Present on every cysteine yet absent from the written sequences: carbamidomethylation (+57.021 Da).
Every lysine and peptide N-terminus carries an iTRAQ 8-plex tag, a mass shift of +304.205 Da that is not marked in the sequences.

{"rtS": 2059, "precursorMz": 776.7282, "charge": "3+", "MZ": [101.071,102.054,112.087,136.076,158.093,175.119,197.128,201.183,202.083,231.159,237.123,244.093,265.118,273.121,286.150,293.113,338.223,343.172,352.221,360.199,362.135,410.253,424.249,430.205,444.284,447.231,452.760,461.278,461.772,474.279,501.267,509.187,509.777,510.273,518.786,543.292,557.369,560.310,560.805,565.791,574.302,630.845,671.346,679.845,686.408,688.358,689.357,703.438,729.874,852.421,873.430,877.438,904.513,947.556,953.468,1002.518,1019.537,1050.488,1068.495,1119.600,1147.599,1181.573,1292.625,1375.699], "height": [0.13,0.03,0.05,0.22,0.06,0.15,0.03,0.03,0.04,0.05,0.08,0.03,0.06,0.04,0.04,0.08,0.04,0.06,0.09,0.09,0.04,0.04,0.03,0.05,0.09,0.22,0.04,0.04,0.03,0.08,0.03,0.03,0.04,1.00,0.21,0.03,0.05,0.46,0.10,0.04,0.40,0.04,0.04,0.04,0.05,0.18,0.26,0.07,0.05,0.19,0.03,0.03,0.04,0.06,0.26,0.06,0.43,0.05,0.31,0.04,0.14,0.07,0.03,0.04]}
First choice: RIEGSGDQIDTYELSGGAR
Confidence: very high, 99%
Lower-ranked matches: none found
Modified residues: only the fixed ones; Share of listed intensity explained: 87%; Cleavages seen: 14 of 18; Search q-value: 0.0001; Residues whose order the peaks leave open: I2-E3, G4-S5, G16-A18
Assigned peaks: 101.071: imm. Q, 102.054: imm. E, 112.087: imm. R-NH3, 136.076: imm. Y, 158.093: y1-NH3, 175.119: y1, 202.083: internal GSG, 231.159: b1 2+, 237.123: internal TY-CO, 244.093: internal DQ, 265.118: internal TY, 273.121: internal SGGA, 286.150: y3-NH3, 293.113: internal YE, 343.172: y4-NH3, 352.221: b3 2+, 360.199: y4, 424.249: b5 2+, 430.205: y5-NH3, 447.231: y5, 452.760: b6 2+, 501.267: b7-H2O 2+, 509.187: internal DTYE, 510.273: b7 2+, 543.292: y6-NH3, 557.369: b2-NH3, 560.310: y6, 565.791: b8-NH3 2+, 574.302: b8 2+, 630.845: b9 2+, 671.346: y7-H2O, 679.845: b10-NH3 2+, 686.408: b3-NH3, 688.358: b10 2+, 689.357: y7, 703.438: b3, 729.874: b11-H2O 2+, 852.421: y8, 904.513: b6, 953.468: y9, 1002.518: b7-NH3, 1019.537: b7, 1050.488: y10-H2O, 1068.495: y10, 1119.600: a8, 1147.599: b8, 1181.573: y11, 1375.699: b10

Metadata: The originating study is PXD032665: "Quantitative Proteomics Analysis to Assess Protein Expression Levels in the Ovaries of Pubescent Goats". The sample is from Capra hircus. The sample: strain: Anhui white goat; material: ovary; itraq mix: prepubertal and pubertal ovaries. Proteins were cut into peptides with trypsin. Instrument = Q Exactive HF.